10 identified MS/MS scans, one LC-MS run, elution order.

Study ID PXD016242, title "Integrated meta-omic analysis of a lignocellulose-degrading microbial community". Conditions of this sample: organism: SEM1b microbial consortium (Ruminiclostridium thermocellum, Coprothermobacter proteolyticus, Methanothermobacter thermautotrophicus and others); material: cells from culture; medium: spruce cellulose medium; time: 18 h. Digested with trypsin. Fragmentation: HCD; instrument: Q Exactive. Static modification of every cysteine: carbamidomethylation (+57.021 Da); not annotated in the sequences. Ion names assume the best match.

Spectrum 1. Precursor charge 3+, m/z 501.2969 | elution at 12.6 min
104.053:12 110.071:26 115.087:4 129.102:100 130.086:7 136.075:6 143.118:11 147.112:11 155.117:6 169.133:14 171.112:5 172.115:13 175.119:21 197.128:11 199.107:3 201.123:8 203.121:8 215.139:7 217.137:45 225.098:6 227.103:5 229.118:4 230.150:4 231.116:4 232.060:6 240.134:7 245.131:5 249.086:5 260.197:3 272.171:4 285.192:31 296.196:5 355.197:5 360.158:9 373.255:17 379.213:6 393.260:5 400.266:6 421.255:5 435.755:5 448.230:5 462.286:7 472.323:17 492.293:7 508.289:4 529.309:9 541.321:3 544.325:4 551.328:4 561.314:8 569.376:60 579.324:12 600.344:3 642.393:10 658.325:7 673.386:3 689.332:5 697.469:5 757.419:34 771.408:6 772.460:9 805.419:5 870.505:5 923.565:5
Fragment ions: 175.119 = y1 | 373.255 = y3 | 472.323 = y4 | 569.376 = y5 | 285.192 = y5 2+ | 697.469 = y6 | 923.565 = y8 | 462.286 = y8 2+ | 541.321 = y10 2+ | 171.112 = b2 | 421.255 = b4 | 508.289 = b5 | 579.324 = b6 | 805.419 = b8 | 561.314 = b6-H2O | 143.118 = a2 | 393.260 = a4 | 551.328 = a6 | 296.196 = internal PVV | 355.197 = internal PEK | 110.071 = H immonium
Top candidate: LGLHSAPEKPVVVR
Match probability: 90%
Other contenders: none in contention

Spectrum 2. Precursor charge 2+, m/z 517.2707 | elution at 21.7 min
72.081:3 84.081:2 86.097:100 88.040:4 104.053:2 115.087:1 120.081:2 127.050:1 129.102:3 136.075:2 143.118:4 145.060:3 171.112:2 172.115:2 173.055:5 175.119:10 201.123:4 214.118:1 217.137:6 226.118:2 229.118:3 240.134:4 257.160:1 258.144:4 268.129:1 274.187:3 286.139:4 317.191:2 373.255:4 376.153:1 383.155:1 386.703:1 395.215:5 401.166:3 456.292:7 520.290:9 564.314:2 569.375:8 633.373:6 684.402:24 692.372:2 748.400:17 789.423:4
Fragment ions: 175.119 = y1 | 274.187 = y2 | 373.255 = y3 | 520.290 = y4 | 633.373 = y5 | 317.191 = y5 2+ | 748.400 = y6 | 173.055 = b2 | 286.139 = b3 | 401.166 = b4 | 257.160 = y2-NH3 | 456.292 = y4-CH4SO | 569.375 = y5-CH4SO | 684.402 = y6-CH4SO | 268.129 = b3-H2O | 383.155 = b4-H2O | 88.040 = a1 | 145.060 = a2 | 258.144 = a3 | 143.118 = internal GI-CO | 171.112 = internal GI | 201.123 = internal ID-CO | 229.118 = internal ID | 376.153 = internal DIM(ox) | 72.081 = V immonium | 86.097 = L/I immonium | 104.053 = M immonium
Top candidate: DGIDIM(ox)VVR
Match probability: 99%
Other contenders: none in contention

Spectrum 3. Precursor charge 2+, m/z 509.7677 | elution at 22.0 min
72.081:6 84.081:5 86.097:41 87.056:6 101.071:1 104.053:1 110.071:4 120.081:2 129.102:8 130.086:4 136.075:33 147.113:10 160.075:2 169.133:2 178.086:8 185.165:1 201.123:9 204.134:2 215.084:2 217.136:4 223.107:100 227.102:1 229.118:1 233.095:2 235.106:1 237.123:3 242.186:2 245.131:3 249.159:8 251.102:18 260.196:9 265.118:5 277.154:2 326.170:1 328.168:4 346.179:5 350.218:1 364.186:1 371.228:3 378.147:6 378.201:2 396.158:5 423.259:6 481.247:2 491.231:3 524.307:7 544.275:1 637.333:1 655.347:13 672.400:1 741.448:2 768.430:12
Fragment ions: 147.113 = y1 | 260.196 = y2 | 423.259 = y3 | 524.307 = y4 | 655.347 = y5 | 768.430 = y6 | 251.102 = b2 | 364.186 = b3 | 129.102 = y1-H2O | 130.086 = y1-NH3 | 242.186 = y2-H2O | 637.333 = y5-H2O | 233.095 = b2-H2O | 346.179 = b3-H2O | 223.107 = a2 | 217.136 = internal IM-CO | 237.123 = internal TY-CO | 245.131 = internal IM | 249.159 = internal YI-CO | 265.118 = internal TY | 277.154 = internal YI | 378.147 = internal MTY-H2O | 378.201 = internal TYL | 396.158 = internal MTY | 84.081 = K-NH3 immonium | 86.097 = L/I immonium | 104.053 = M immonium | 136.075 = Y immonium
Top candidate: SYIMTYLK
Match probability: 99%
Other contenders: none in contention

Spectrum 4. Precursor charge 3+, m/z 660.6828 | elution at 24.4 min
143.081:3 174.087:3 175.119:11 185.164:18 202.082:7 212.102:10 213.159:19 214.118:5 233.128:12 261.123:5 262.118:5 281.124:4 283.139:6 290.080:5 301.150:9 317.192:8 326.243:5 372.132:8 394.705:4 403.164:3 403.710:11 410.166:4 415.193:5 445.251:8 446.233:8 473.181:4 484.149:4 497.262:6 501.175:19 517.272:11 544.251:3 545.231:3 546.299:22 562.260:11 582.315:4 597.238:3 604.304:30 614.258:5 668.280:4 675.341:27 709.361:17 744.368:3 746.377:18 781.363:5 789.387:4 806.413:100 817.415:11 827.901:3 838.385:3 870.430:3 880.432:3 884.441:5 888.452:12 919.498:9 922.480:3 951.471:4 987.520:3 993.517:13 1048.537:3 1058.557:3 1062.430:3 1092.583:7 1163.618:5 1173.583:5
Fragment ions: 175.119 = y1 | 317.192 = y3 | 446.233 = y4 | 517.272 = y5 | 604.304 = y6 | 675.341 = y7 | 746.377 = y8 | 817.415 = y9 | 888.452 = y10 | 987.520 = y11 | 1058.557 = y12 | 1173.583 = y13 | 827.901 = y17 2+ | 884.441 = y18 2+ | 213.159 = b2 | 326.243 = b3 | 922.480 = b8 | 993.517 = b9 | 497.262 = b9 2+ | 1092.583 = b10 | 1163.618 = b11 | 582.315 = b11 2+ | 185.164 = a2 | 143.081 = internal AA | 214.118 = internal AAA
Top candidate: VLILCAHDAVAAAASAEAAR
Match probability: 99%
Other contenders: none in contention
Likely co-fragmented peptide: NSVNFPNCELPYTGNVR/3 at m/z 660.98, with 202.082 = b2 | 301.150 = b3 | 415.193 = b4 | 445.251 = y4 | 546.299 = y5 | 562.260 = b5 | 709.361 = y6 | 806.413 = y7 | 919.498 = y8 | 1048.537 = y9 | 1062.430 = b9

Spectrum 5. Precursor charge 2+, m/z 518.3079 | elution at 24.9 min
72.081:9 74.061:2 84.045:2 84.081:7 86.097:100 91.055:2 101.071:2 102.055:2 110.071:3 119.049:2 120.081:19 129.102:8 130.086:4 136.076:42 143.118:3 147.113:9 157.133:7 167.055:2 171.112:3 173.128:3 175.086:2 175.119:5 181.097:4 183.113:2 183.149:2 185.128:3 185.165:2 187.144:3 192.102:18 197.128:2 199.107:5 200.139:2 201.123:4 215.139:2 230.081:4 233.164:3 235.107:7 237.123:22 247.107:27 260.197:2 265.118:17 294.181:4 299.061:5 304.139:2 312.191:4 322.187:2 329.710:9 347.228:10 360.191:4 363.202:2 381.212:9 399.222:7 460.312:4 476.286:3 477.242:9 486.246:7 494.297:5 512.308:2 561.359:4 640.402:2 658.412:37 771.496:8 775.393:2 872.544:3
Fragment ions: 147.113 = y1 | 260.197 = y2 | 347.228 = y3 | 460.312 = y4 | 561.359 = y5 | 658.412 = y6 | 329.710 = y6 2+ | 771.496 = y7 | 872.544 = y8 | 265.118 = b2 | 129.102 = y1-H2O | 130.086 = y1-NH3 | 640.402 = y6-H2O | 247.107 = b2-H2O | 360.191 = b3-H2O | 237.123 = a2 | 171.112 = internal PT-CO | 173.128 = internal IS-CO | 181.097 = internal PT-H2O | 183.113 = internal IS-H2O | 187.144 = internal TI-CO | 197.128 = internal TI-H2O | 199.107 = internal PT | 201.123 = internal IS | 215.139 = internal TI | 294.181 = internal TIP-H2O | 312.191 = internal TIP | 399.222 = internal PTIS | 512.308 = internal PTISI | 74.061 = T immonium | 84.081 = K-NH3 immonium | 86.097 = L/I immonium | 136.076 = Y immonium
Top candidate: YTIPTISIK
Match probability: 99%
Other contenders: none in contention

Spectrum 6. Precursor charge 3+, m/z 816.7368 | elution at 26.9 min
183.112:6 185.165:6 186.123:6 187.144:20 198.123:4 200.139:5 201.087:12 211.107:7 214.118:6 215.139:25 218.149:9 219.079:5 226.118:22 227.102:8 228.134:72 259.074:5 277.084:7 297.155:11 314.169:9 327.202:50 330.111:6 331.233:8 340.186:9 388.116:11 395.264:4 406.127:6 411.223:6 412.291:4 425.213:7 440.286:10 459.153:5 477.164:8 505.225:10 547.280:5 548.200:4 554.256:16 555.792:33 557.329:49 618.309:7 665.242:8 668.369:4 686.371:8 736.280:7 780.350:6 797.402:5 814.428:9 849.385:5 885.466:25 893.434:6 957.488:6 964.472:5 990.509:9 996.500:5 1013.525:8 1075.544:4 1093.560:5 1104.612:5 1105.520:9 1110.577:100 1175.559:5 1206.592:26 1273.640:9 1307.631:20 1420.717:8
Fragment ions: 218.149 = y2 | 331.233 = y3 | 557.329 = y5 | 686.371 = y6 | 814.428 = y7 | 885.466 = y8 | 1013.525 = y9 | 1110.577 = y10 | 555.792 = y10 2+ | 1273.640 = y11 | 228.134 = b2 | 327.202 = b3 | 440.286 = b4 | 957.488 = b9 | 1175.559 = b11 | 797.402 = y7-NH3 | 996.500 = y9-NH3 | 1093.560 = y10-NH3 | 547.280 = y10-NH3 2+ | 211.107 = b2-NH3 | 200.139 = a2 | 412.291 = a4 | 186.123 = internal NV-CO | 198.123 = internal PQ-CO | 201.087 = internal AE | 214.118 = internal NV | 219.079 = internal M(ox)A | 226.118 = internal PQ | 227.102 = internal EP | 259.074 = internal EM(ox)-H2O | 277.084 = internal EM(ox) | 297.155 = internal PQA | 314.169 = internal ELA | 340.186 = internal PEL | 388.116 = internal EEM(ox)-H2O | 406.127 = internal EEM(ox) | 411.223 = internal PELA | 425.213 = internal PQAQ | 477.164 = internal AEEM(ox) | 554.256 = internal PQAQE
Top candidate: INVISTAEEM(ox)AYPQAQEPELAK
Match probability: 99%
Other contenders: none in contention

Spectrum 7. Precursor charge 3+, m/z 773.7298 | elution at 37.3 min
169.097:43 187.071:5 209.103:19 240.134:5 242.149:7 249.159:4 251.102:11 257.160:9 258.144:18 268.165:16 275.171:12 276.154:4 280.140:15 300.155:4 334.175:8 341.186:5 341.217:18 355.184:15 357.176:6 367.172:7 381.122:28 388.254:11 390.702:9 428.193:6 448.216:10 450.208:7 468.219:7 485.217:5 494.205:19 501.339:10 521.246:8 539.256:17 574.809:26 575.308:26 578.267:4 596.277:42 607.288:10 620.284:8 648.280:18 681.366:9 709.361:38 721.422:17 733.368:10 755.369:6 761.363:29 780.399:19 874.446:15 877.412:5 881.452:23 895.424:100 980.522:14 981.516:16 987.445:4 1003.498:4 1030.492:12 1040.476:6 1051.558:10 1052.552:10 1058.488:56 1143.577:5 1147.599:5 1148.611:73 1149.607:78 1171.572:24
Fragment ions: 275.171 = y2 | 388.254 = y3 | 501.339 = y4 | 721.422 = y6 | 881.452 = y7 | 980.522 = y8 | 1051.558 = y9 | 1148.611 = y10 | 574.809 = y10 2+ | 209.103 = b2 | 280.140 = b3 | 367.172 = b4 | 468.219 = b5 | 539.256 = b6 | 596.277 = b7 | 709.361 = b8 | 355.184 = b8 2+ | 780.399 = b9 | 390.702 = b9 2+ | 895.424 = b10 | 448.216 = b10 2+ | 1058.488 = b11 | 1171.572 = b12 | 257.160 = y2-H2O | 258.144 = y2-NH3 | 450.208 = b5-H2O | 521.246 = b6-H2O | 578.267 = b7-H2O | 877.412 = b10-H2O | 1040.476 = b11-H2O | 681.366 = a8 | 1030.492 = a11 | 1143.577 = a12 | 169.097 = internal PA | 187.071 = internal AD | 242.149 = internal IQ | 268.165 = internal PAV | 300.155 = internal LAD | 334.175 = internal GYL | 357.176 = internal GLAD | 381.122 = internal CGY | 428.193 = internal PAVC | 485.217 = internal PAVCG | 494.205 = internal CGYL | 648.280 = internal PAVCGY | 575.308 = y10 2+ 13C | 1149.607 = y10 13C
Top candidate: AHASTAGLADYLPAVCGYLIQK
Match probability: 99%
Other contenders: none in contention

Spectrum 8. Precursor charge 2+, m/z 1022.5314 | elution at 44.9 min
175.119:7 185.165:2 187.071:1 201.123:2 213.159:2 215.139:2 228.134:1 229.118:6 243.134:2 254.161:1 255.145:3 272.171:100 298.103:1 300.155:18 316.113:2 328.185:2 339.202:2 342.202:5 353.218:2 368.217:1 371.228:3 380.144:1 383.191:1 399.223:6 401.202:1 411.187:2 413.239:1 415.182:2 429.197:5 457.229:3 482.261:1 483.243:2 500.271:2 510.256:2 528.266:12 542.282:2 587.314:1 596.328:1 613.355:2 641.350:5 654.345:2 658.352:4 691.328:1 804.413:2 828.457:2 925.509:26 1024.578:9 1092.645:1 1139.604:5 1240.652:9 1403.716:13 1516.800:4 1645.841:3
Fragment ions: 175.119 = y1 | 272.171 = y2 | 587.314 = y5 | 658.352 = y6 | 828.457 = y8 | 925.509 = y9 | 1024.578 = y10 | 1139.604 = y11 | 1240.652 = y12 | 1403.716 = y13 | 1516.800 = y14 | 1645.841 = y15 | 187.071 = b2 | 300.155 = b3 | 399.223 = b4 | 528.266 = b5 | 641.350 = b6 | 804.413 = b7 | 254.161 = y2-H2O | 255.145 = y2-NH3 | 510.256 = b5-H2O | 371.228 = a4 | 500.271 = a5 | 613.355 = a6 | 185.165 = internal LV-CO | 201.123 = internal VT | 213.159 = internal LV | 215.139 = internal EI-CO | 229.118 = internal DL | 243.134 = internal EI | 328.185 = internal DLV | 339.202 = internal PGIA | 342.202 = internal LVE | 380.144 = internal YTD | 457.229 = internal DLVE
Top candidate: ADLVEIYTDVPGIAVTDPR
Match probability: 99%
Other contenders: none in contention

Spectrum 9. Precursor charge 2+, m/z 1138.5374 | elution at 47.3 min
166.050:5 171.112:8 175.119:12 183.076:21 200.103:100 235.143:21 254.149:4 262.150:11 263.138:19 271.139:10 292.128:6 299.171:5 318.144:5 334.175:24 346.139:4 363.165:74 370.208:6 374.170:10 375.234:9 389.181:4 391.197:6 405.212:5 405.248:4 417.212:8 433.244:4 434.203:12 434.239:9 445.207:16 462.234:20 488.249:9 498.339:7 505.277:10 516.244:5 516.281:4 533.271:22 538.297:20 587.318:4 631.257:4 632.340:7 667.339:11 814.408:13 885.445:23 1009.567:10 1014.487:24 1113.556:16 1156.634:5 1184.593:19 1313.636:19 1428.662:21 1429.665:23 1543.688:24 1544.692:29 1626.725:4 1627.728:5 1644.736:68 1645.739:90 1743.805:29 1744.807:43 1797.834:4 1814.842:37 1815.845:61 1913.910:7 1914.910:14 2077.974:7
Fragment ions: 175.119 = y1 | 262.150 = y2 | 375.234 = y3 | 538.297 = y4 | 667.339 = y5 | 814.408 = y6 | 885.445 = y7 | 1014.487 = y8 | 1113.556 = y9 | 1184.593 = y10 | 1313.636 = y11 | 1428.662 = y12 | 1543.688 = y13 | 1644.736 = y14 | 1743.805 = y15 | 1814.842 = y16 | 1913.910 = y17 | 200.103 = b2 | 363.165 = b3 | 462.234 = b4 | 533.271 = b5 | 632.340 = b6 | 1626.725 = y14-H2O | 183.076 = b2-NH3 | 346.139 = b3-NH3 | 445.207 = b4-NH3 | 516.244 = b5-NH3 | 434.239 = a4 | 505.277 = a5 | 171.112 = internal VA | 235.143 = internal YV-CO | 263.138 = internal YV | 292.128 = internal QY | 334.175 = internal YVA | 391.197 = internal QYV | 433.244 = internal YVAV | 1429.665 = y12 13C | 1544.692 = y13 13C | 1627.728 = y14-H2O 13C | 1645.739 = y14 13C | 1744.807 = y15 13C | 1815.845 = y16 13C | 1914.910 = y17 13C
Top candidate: AQYVAVTDDEAVEAFEYLSR
Match probability: 99%
Other contenders: none in contention

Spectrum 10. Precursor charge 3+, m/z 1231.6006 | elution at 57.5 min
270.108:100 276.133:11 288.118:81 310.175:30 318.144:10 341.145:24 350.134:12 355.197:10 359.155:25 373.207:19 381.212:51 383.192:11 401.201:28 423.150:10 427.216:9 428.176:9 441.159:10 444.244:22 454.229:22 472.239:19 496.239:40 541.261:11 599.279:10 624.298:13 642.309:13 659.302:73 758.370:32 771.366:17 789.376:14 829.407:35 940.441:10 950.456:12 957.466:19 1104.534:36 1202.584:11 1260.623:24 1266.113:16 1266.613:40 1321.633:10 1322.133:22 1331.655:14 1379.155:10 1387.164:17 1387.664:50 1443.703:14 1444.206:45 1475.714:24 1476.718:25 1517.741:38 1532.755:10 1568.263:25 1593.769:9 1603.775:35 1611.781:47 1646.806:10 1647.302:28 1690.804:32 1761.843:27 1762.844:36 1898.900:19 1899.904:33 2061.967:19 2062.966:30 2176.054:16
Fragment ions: 310.175 = y2 | 381.212 = y3 | 496.239 = y4 | 659.302 = y5 | 758.370 = y6 | 829.407 = y7 | 957.466 = y8 | 1104.534 = y9 | 1260.623 = y11 | 1331.655 = y12 | 1475.714 = y14 | 1603.775 = y16 | 1690.804 = y17 | 1761.843 = y18 | 1898.900 = y19 | 2061.967 = y20 | 1266.113 = y25 2+ | 1387.164 = y27 2+ | 1443.703 = y28 2+ | 1646.806 = y32 2+ | 288.118 = b3 | 401.201 = b4 | 472.239 = b5 | 1517.741 = b31 2+ | 940.441 = y8-NH3 | 1321.633 = y26-NH3 2+ | 270.108 = b3-H2O | 383.192 = b4-H2O | 454.229 = b5-H2O | 541.261 = b6-H2O | 642.309 = b7-H2O | 789.376 = b8-H2O | 373.207 = a4 | 444.244 = a5 | 276.133 = internal FQ | 350.134 = internal YDA | 1266.613 = y25 2+ 13C | 1322.133 = y26-NH3 2+ 13C | 1387.664 = y27 2+ 13C | 1444.206 = y28 2+ 13C | 1476.718 = y14 13C | 1647.302 = y32 2+ 13C | 1762.844 = y18 13C | 1899.904 = y19 13C | 2062.966 = y20 13C
Top candidate: GTEIASTFLNQGADIIYHASGASGAGVFQAVYDAYK
Match probability: 99%
Other contenders: none in contention